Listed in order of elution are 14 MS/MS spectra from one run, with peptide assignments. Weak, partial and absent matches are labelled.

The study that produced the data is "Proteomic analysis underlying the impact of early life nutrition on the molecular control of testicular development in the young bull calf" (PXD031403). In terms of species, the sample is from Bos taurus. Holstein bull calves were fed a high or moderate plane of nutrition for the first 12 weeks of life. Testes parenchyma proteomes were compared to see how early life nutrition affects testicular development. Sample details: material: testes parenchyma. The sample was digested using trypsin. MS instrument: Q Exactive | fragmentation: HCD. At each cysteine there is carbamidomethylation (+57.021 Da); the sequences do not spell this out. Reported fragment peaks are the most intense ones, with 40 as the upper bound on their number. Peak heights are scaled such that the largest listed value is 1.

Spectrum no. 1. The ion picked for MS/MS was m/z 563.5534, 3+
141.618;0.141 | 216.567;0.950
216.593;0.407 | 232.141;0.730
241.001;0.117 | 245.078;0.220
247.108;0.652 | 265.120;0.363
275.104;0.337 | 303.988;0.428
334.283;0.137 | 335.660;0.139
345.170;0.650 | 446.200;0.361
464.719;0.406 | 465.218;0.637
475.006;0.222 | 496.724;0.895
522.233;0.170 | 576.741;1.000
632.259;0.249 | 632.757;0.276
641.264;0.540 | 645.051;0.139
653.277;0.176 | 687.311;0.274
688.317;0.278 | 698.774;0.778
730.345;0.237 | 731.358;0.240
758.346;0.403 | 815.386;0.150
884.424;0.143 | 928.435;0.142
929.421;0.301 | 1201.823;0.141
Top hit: EYDECTSDGREDGR
Reliability: 99%
Monoisotopic mass: 1687.6380 Da
Precursor error: +0.2 ppm
Protein match: Protein sel-1 homolog 1 (SEL1L, F1MGJ5)
Peak annotations:
232.141	y2
345.170	y6++
446.200	y8++
496.724	y9++
576.741	y10++
641.264	y11++
698.774	y12++
632.259	y11-H2O++
275.104	b2-H2O
265.120	a2
245.078	DE internal
632.757	y11-H2O++ 13C

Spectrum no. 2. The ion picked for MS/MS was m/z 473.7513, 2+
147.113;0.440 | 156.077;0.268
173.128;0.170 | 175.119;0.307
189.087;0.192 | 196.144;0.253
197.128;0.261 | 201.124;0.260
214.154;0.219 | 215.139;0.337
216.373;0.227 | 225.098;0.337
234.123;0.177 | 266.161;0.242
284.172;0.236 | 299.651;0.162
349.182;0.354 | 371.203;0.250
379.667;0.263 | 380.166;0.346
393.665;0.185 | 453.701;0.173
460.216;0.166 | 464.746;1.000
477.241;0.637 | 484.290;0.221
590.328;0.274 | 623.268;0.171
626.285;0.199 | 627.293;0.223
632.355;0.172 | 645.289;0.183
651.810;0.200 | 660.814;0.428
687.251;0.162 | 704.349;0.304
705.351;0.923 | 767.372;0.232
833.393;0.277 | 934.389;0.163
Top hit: QLDIQSSR
Reliability: 99%
Monoisotopic mass: 945.4880 Da
Precursor error: +0.1 ppm
Protein match: Zinc finger CCCH domain-containing protein 14 (ZC3H14, Q3ZC82)
Peak annotations:
175.119	y1
349.182	y3
477.241	y4
590.328	y5
705.351	y6
460.216	y4-NH3
214.154	a2
464.746	p-H2O++

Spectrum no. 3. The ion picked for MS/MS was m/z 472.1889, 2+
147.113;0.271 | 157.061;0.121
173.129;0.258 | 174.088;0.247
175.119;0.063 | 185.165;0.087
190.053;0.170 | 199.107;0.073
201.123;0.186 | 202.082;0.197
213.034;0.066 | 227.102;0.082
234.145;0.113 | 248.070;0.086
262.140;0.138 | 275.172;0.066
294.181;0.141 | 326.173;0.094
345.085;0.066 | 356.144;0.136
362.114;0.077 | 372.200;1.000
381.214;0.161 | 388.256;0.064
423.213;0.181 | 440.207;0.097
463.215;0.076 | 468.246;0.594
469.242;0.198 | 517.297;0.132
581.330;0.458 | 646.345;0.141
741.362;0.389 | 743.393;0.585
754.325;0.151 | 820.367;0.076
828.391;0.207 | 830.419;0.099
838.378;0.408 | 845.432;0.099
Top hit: [Acetyl]-M[Oxidation]EEFDSK
Reliability: 85%
Monoisotopic mass: 942.3641 Da
Precursor error: -0.9 ppm
Protein match: Craniofacial development protein 2 (CFDP2, O02751)
Peak annotations:
147.113	y1
234.145	y2
754.325	y6
190.053	b1
Probable second peptide in the scan: NSCISSFK (2+, m/z 471.72): b2 202.082, y2 294.181, b3 362.114, y3 381.214, y4 468.246, y5 581.330, y6 741.362, y7 828.391

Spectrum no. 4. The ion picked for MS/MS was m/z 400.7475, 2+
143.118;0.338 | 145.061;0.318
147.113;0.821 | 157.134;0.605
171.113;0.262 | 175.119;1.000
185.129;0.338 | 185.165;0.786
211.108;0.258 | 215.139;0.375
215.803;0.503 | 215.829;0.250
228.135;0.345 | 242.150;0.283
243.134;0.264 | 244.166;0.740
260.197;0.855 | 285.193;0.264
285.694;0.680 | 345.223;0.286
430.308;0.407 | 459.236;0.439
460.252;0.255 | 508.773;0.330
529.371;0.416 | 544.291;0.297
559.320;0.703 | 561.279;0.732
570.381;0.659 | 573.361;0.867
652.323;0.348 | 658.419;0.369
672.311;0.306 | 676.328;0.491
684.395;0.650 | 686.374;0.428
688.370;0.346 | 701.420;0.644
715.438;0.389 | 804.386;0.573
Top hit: VQEAILK
Reliability: 85%
Next best: NLVDVLK - 10%
Monoisotopic mass: 799.4804 Da
Precursor error: +0.1 ppm
Protein match: Zinc finger and BTB domain-containing protein 14 (ZBTB14, F1MB88)
Peak annotations (top candidate):
147.113	y1
260.197	y2
573.361	y5
701.420	y6
228.135	b2
684.395	y6-NH3
211.108	b2-NH3

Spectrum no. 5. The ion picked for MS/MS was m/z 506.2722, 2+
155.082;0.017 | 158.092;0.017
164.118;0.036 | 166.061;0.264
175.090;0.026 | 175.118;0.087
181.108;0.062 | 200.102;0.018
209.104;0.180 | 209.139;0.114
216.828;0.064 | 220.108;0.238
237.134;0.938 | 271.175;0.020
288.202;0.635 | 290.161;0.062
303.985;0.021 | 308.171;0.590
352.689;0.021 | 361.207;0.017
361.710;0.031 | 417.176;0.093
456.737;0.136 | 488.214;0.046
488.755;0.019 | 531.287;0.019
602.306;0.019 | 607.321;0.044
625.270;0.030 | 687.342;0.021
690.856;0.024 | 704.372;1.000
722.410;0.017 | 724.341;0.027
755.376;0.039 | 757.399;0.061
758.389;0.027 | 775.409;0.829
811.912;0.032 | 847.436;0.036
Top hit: VHAPGFDLR
Reliability: 99%
Monoisotopic mass: 1010.5298 Da
Precursor error: +0.1 ppm
Protein match: AHNAK nucleoprotein (AHNAK, A0A3Q1NE82)
Peak annotations:
175.118	y1
288.202	y2
607.321	y5
704.372	y6
352.689	y6++
775.409	y7
456.737	y8++
237.134	b2
308.171	b3
724.341	b7
158.092	y1-NH3
271.175	y2-NH3
687.342	y6-NH3
757.399	y7-H2O
758.389	y7-NH3
290.161	b3-H2O
209.139	a2
155.082	PG internal
181.108	HA-CO internal
209.104	HA internal
417.176	PGFD internal

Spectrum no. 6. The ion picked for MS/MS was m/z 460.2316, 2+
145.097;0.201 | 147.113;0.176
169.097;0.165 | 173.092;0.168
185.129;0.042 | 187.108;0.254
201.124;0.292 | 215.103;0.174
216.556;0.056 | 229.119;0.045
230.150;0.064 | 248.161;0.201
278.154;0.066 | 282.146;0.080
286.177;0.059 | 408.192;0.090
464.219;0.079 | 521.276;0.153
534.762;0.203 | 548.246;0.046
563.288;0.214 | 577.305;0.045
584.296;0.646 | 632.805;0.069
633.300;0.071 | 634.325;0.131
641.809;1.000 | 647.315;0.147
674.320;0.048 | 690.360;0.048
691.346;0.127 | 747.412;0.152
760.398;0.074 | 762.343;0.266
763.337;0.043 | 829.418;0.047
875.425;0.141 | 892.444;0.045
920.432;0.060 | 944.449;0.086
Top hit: DLNLGEMK
Reliability: 90%
Monoisotopic mass: 918.4481 Da
Precursor error: +0.6 ppm
Protein match: Programmed cell death protein 4 (PDCD4, A4IFD1)
Peak annotations:
147.113	y1
278.154	y2
464.219	y4
577.305	y5
691.346	y6
229.119	b2
674.320	y6-NH3
201.124	a2

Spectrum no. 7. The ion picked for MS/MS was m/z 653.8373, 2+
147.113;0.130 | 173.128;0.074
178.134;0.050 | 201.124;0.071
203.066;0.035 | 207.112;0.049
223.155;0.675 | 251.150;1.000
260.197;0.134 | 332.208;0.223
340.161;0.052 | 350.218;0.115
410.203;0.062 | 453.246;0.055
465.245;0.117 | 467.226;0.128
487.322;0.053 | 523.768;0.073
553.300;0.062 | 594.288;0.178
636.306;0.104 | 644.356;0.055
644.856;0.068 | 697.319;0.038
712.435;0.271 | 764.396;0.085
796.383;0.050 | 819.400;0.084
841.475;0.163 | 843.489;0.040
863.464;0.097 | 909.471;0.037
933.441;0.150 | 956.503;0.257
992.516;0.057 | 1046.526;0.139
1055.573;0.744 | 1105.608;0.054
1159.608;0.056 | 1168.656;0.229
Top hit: SDAGLVTCGSVLK
Reliability: 90%
Monoisotopic mass: 1305.6599 Da
Precursor error: +0.1 ppm
Protein match: Stromal cell-derived factor 2-like protein 1 (SDF2L1, Q3T083)
Peak annotations:
147.113	y1
260.197	y2
764.396	y7
863.464	y8
203.066	b2
Probable second peptide in the scan: HLVDEPQNLIK (2+, m/z 653.36): b2 251.150, b3 350.218, b4 465.245, y4 487.322, b5 594.288, y6 712.435, b7 819.400, y7 841.475, b8 933.441, y8 956.503, b9 1046.526, y9 1055.573, b10 1159.608, y10 1168.656

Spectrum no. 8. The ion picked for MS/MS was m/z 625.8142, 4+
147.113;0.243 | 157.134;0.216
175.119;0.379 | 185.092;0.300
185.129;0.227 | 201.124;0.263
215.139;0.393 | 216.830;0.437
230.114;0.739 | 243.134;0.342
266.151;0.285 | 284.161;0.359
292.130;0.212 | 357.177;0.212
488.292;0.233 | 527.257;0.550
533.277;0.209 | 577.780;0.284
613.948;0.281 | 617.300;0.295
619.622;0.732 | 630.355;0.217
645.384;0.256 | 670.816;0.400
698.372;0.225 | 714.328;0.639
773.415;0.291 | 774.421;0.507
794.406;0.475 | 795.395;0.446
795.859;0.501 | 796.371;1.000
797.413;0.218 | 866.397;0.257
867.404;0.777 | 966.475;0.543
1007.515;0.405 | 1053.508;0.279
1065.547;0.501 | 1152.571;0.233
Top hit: APTVETVVLYSGETPSEHDQGKR
Reliability: 90%
Monoisotopic mass: 2499.2241 Da
Precursor error: +1.4 ppm
Protein match: Large ribosomal subunit protein bL32m (MRPL32, Q2TBI6)
Peak annotations:
175.119	y1
488.292	y4
1053.508	y9
527.257	y9++
577.780	y10++
670.816	y12++
714.328	y13++
795.859	y14++
698.372	b7

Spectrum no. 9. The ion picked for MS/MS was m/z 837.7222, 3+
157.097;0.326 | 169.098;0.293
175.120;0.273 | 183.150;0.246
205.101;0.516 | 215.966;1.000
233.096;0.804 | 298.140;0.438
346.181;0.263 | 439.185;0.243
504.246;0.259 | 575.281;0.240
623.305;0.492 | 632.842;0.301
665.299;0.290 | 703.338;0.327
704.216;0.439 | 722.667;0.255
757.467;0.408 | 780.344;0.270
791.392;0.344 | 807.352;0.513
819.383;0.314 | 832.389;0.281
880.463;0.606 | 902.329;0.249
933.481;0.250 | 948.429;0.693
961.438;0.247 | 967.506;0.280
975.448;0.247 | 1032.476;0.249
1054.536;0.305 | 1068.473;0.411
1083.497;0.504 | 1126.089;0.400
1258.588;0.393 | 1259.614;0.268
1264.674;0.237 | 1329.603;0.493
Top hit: TMLPEDCSDPTPLSSPLSGVHDR
Reliability: 90%
Monoisotopic mass: 2510.1417 Da
Precursor error: +1.2 ppm
Protein match: Beta-galactosidase (GLB1, Q58D55)
Peak annotations:
175.120	y1
880.463	y8
967.506	y9
1054.536	y10
1264.674	y12
632.842	y12++
1083.497	y20++
722.667	y20+++
233.096	b2
346.181	b3
961.438	y18-H2O++
205.101	a2

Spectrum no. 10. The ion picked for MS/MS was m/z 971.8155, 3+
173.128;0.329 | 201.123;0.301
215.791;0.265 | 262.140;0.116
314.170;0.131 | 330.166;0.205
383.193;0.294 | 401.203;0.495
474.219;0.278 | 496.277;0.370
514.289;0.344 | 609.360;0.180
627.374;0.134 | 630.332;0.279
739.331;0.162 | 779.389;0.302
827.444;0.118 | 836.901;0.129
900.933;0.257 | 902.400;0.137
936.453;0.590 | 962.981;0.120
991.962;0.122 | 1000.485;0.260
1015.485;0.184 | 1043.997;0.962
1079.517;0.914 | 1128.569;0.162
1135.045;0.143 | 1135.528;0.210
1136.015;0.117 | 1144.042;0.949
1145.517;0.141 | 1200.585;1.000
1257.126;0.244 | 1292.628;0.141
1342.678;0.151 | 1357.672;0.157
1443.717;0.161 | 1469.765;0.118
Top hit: SIEALLEASQAQDAQASRVEADQQQAR
Reliability: 99%
Monoisotopic mass: 2912.4224 Da
Precursor error: +0.8 ppm
Protein match: Ribosome binding protein 1 (RRBP1, F1MDC1)
Peak annotations:
630.332	y5
779.389	y14++
836.901	y15++
900.933	y16++
936.453	y17++
1000.485	y18++
1043.997	y19++
1079.517	y20++
1144.042	y21++
1257.126	y23++
1292.628	y24++
201.123	b2
330.166	b3
401.203	b4
514.289	b5
627.374	b6
827.444	b8
991.962	y18-NH3++
1135.045	y21-H2O++
1135.528	y21-NH3++
383.193	b4-H2O
496.277	b5-H2O
609.360	b6-H2O
173.128	a2
314.170	IEA internal
Probable second peptide in the scan: VTEGLTDVILYHQPDDK (2+, m/z 971.99): y2 262.140, y4 474.219, y7 902.400, y8 1015.485, y9 1128.569, y12 1443.717, b13 1469.765

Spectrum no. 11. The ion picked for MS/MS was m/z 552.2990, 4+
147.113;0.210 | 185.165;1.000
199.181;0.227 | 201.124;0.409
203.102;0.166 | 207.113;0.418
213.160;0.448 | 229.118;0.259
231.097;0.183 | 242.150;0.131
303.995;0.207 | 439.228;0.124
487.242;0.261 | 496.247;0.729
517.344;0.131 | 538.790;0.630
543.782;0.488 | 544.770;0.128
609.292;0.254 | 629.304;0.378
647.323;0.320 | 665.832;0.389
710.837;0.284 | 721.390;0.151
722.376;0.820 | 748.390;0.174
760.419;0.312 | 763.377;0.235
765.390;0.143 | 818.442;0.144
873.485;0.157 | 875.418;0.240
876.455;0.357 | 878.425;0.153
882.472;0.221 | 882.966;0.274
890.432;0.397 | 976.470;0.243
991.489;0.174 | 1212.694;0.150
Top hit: VLTEEDIGHPEIGDAITRLK
Reliability: 90%
Monoisotopic mass: 2205.1641 Da
Precursor error: +1.3 ppm
Protein match: Farnesyl pyrophosphate synthase (FDPS, Q8WMY2)
Peak annotations:
147.113	y1
517.344	y4
1212.694	y11
882.472	y16++
213.160	b2
976.470	b9-H2O
185.165	a2
882.966	y16++ 13C

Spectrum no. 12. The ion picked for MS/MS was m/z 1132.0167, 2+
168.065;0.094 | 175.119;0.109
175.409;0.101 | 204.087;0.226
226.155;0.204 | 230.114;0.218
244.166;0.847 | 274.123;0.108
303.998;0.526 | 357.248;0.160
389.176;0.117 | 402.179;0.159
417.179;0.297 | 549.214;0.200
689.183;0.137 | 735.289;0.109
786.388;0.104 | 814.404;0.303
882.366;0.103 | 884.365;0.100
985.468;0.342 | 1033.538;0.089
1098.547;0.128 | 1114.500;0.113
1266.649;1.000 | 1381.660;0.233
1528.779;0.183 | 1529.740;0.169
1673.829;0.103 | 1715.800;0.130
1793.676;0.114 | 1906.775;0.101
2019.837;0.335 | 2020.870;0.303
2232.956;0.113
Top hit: CIQM[Oxidation]WFDPALGNPNEEVAR
Reliability: 99%
Monoisotopic mass: 2262.0198 Da
Precursor error: -0.4 ppm
Protein match: Folate receptor 2 (Fetal) (FOLR2, Q0VCN9)
Peak annotations:
175.119	y1
814.404	y7
985.468	y9
1098.547	y10
1266.649	y12
1381.660	y13
274.123	b2
402.179	b3
549.214	b4
735.289	b5
882.366	b6

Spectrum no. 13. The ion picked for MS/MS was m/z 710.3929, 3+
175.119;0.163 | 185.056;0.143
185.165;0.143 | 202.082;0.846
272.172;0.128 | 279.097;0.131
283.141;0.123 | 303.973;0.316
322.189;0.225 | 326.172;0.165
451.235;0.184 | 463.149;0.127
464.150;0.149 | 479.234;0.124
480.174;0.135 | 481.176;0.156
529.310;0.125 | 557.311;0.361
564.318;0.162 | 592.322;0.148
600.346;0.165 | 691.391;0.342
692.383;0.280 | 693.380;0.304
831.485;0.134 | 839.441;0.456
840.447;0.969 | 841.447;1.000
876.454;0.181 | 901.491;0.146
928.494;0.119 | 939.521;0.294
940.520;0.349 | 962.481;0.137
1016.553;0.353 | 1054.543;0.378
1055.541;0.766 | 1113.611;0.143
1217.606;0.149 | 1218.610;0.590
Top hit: VLGGGHAVPLDPGQLETVLEK
Reliability: 90%
Monoisotopic mass: 2128.1528 Da
Precursor error: +1.9 ppm
Protein match: Sorting nexin-11 (SNX11, Q08DD7)
Peak annotations:
831.485	y7
592.322	b7
691.391	b8
1016.553	b11
1113.611	b12
557.311	b12++
185.165	a2
Probable second peptide in the scan: SNYDVFQLEFR (2+, m/z 709.34): y1 175.119, b2 202.082, y2 322.189, y3 451.235, b4 480.174, y4 564.318, y6 839.441

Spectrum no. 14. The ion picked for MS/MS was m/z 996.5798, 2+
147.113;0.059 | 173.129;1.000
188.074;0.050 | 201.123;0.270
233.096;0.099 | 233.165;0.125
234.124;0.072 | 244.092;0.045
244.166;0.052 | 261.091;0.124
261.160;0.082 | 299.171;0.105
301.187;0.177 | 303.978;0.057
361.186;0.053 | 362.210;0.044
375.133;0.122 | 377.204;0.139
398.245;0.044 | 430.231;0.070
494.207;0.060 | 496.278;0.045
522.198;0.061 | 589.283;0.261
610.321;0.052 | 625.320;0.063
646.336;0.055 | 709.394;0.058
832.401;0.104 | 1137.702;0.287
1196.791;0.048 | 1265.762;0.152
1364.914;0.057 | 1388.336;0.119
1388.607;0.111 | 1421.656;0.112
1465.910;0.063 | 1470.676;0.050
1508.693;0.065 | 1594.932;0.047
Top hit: AVQVETVQPLVLENLALR
Reliability: 60%
Peak annotations:
1137.702	y10
1265.762	y11
1594.932	y14
299.171	b3
398.245	b4
610.321	b6-H2O
709.394	b7-H2O